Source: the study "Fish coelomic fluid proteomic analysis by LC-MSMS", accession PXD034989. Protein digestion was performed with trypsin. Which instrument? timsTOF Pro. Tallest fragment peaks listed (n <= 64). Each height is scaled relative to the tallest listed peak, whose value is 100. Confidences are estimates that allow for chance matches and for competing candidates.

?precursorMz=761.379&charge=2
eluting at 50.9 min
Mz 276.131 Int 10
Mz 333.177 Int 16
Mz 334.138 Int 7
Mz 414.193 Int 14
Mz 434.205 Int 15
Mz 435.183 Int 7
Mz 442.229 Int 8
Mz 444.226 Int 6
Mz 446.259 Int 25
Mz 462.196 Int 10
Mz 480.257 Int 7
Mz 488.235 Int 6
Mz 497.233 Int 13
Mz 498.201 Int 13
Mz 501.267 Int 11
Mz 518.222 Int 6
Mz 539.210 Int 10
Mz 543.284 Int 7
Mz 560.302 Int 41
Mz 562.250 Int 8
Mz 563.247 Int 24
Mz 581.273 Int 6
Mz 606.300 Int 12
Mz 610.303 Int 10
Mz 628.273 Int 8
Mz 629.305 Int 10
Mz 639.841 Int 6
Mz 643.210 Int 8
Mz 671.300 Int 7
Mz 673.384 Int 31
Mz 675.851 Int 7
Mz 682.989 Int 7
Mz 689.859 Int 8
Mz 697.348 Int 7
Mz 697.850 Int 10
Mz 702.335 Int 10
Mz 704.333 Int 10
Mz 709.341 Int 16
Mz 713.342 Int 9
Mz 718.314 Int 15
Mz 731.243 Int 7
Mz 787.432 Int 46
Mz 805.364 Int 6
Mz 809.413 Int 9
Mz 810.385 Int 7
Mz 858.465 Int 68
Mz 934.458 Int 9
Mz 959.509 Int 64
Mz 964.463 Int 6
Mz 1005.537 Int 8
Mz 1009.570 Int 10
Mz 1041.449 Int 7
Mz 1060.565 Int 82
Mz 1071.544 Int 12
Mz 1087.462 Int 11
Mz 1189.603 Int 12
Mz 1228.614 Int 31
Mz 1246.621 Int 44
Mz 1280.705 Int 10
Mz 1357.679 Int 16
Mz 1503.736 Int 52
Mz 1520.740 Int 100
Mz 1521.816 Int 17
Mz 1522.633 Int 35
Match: GAFGETTANLNLEGK - confident
Mods: none
Molecular formula: C65H104N18O24
Monoisotopic mass: 1520.7471 Da
Neutral mass: 1520.743 Da
Fragment matches: [(333.177, "y3"), (446.259, "y4"), (560.302, "y5"), (673.384, "y6"), (787.432, "y7"), (858.465, "y8"), (959.509, "y9"), (480.257, "y9 2+"), (1060.565, "y10"), (1246.621, "y12"), (697.348, "y13 2+"), (276.131, "b3"), (462.196, "b5"), (563.247, "b6"), (543.284, "y5-NH3"), (1228.614, "y12-H2O"), (334.138, "internal-FGE"), (414.193, "internal-NLEG"), (435.183, "internal-FGET"), (697.850, "y13 2+ isotope")]